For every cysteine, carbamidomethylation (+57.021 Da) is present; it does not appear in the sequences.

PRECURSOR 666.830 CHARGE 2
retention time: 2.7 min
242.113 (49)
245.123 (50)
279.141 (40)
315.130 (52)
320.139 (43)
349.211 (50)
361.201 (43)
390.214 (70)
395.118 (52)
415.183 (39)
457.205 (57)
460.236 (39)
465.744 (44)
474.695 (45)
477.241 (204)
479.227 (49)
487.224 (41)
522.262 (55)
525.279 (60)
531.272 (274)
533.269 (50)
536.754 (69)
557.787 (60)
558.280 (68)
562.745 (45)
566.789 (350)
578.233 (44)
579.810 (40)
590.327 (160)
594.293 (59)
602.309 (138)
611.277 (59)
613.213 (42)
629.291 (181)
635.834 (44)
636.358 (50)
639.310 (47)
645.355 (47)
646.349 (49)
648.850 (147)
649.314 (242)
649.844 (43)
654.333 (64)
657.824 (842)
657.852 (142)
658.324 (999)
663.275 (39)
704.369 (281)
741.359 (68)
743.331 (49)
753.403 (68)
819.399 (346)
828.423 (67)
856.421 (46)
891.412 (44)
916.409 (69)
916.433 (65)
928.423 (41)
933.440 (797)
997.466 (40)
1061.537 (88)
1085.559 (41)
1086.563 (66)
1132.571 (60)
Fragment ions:
390.21 → y4
477.24 → y5 +S
590.33 → y6 +L
704.37 → y7 +N
819.40 → y8 +D
933.44 → y9 +N
1061.54 → y10 +K
531.27 → y10(2+)
1132.57 → y11 +A
566.79 → y11(2+)
602.31 → y12(2+) +A
629.29 → b6
743.33 → b7 +N
856.42 → b8 +L
245.12 → y2-NH3
916.41 → y9-NH3
522.26 → y10-H2O(2+)
557.79 → y11-H2O(2+)
558.28 → y11-NH3(2+)
611.28 → b6-H2O
997.47 → b10-NH3
828.42 → a8
657.82 → precursor-H2O(2+)
658.32 → precursor-NH3(2+)
457.21 → internal-NDNL
Rank 1: EAAKNDNLSAGSR (99%)
Molecular formula: C52H89N19O22; Share of listed intensity explained: 70%; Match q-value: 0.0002; Order not shown by the fragments: A10-R13

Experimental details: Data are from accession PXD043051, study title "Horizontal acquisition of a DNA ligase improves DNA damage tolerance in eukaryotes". Taxon: Adineta vaga. Protease used: trypsin. For these measurements the instrument was timsTOF Pro.